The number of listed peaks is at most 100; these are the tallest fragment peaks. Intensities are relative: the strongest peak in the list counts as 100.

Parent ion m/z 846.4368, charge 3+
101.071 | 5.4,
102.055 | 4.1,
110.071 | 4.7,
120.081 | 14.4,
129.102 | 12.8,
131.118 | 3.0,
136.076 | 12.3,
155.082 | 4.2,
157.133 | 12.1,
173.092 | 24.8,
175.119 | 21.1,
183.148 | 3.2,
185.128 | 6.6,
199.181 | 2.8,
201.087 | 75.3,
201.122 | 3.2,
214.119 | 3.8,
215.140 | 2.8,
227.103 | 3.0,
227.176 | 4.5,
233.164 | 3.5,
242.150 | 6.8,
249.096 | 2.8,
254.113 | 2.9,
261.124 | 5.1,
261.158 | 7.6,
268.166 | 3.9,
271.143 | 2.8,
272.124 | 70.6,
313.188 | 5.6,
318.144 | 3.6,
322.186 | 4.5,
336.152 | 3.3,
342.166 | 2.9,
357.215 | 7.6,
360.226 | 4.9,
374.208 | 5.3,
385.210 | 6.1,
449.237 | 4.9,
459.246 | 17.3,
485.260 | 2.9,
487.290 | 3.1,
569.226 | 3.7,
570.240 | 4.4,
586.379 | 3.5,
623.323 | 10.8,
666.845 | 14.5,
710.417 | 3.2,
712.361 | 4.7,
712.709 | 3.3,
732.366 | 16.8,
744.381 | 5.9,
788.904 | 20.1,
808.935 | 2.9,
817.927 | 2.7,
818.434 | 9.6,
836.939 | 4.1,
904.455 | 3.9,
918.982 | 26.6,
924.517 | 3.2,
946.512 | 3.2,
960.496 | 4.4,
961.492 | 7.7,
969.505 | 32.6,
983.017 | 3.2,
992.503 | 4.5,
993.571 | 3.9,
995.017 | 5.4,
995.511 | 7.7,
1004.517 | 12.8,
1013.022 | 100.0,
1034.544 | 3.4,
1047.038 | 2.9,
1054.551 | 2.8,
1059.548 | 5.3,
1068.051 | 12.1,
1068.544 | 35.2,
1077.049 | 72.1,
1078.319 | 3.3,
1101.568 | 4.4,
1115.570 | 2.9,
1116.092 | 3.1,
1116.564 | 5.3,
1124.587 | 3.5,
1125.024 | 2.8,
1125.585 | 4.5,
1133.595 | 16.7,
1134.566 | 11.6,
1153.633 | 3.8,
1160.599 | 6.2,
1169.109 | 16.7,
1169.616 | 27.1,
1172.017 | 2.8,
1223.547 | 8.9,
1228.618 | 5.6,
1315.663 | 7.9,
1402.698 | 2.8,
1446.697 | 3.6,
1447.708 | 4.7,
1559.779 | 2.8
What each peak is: 175.12 is y1 | 322.19 is y2 | 459.25 is y3 | 992.50 is y7 | 623.32 is y9++ | 666.85 is y10++ | 732.37 is y11++ | 788.90 is y12++ | 918.98 is y14++ | 969.51 is y15++ | 1013.02 is y16++ | 1077.05 is y17++ | 1133.60 is y18++ | 1169.11 is y19++ | 201.09 is b2 | 272.12 is b3 | 385.21 is b4 | 961.49 is b9 | 1228.62 is y9-NH3 | 1315.66 is y10-NH3 | 1446.70 is y11-NH3 | 1559.78 is y12-NH3 | 836.94 is y13-NH3++ | 960.50 is y15-H2O++ | 1004.52 is y16-NH3++ | 1068.05 is y17-H2O++ | 1068.54 is y17-NH3++ | 1124.59 is y18-H2O++ | 1160.60 is y19-NH3++ | 254.11 is b3-H2O | 173.09 is a2 | 357.22 is a4 | 157.13 is int(AL-CO) | 185.13 is int(AL) | 199.18 is int(LL-CO) | 227.18 is int(LL) | 233.16 is int(FL-CO) | 242.15 is int(LQ) | 261.16 is int(FL) | 313.19 is int(ALQ) | 449.24 is int(STFL) | 101.07 is Q immonium | 102.06 is E immonium | 110.07 is H immonium | 120.08 is F immonium | 136.08 is Y immonium | 1169.62 is y19++ M+1 | 1447.71 is y11-NH3 M+1
Best candidate: AEALQSTFLLMSPRQLYEHFR
ID confidence: 99%
Share of listed intensity explained: 78%; Cleavages seen: 14 of 20; Observed mass: 2536.289 Da

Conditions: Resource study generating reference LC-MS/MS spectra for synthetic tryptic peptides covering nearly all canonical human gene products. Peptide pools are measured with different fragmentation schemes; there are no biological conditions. Conditions of this sample: run type: standard. Fragmentation method: HCD. No biological sample was used; the peptides were synthesised.